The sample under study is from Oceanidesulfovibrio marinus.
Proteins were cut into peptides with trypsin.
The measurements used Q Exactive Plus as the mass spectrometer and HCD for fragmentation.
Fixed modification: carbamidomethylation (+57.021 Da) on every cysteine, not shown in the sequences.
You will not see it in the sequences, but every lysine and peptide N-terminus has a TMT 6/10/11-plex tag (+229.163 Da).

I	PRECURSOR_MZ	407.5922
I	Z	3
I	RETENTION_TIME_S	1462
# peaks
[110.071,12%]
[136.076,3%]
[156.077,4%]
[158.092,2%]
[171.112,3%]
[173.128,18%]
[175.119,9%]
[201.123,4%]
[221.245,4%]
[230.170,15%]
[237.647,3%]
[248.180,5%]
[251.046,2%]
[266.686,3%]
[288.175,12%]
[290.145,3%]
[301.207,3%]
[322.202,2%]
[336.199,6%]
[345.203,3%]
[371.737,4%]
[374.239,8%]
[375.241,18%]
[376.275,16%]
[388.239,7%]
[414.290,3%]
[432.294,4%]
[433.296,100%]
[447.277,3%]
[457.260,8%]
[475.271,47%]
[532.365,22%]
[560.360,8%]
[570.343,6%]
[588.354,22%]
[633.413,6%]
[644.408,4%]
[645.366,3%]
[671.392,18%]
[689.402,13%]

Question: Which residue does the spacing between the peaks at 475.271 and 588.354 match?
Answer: The residue mass of leucine or isoleucine (L/I) is 113.084, which matches the gap of 113.083.

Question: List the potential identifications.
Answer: SASITVGK 99%

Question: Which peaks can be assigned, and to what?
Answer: 376.275 y1 | 433.296 y2 | 532.365 y3 | 266.686 y3++ | 633.413 y4 | 388.239 b2 | 475.271 b3 | 588.354 b4 | 689.402 b5 | 457.260 b3-H2O | 570.343 b4-H2O | 671.392 b5-H2O | 447.277 a3 | 560.360 a4 | 173.128 int(SI-CO) | 201.123 int(SI) | 230.170 intact tag

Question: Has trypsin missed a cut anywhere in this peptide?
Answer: None were missed.

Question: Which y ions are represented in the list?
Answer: y1, y2, y3 and y4.

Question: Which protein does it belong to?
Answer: Nucleotide sugar dehydrogenase (DQK91_13895, A0A6P1ZHS2), residues 106 to 113.

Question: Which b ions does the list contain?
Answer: b2, b3, b4 and b5.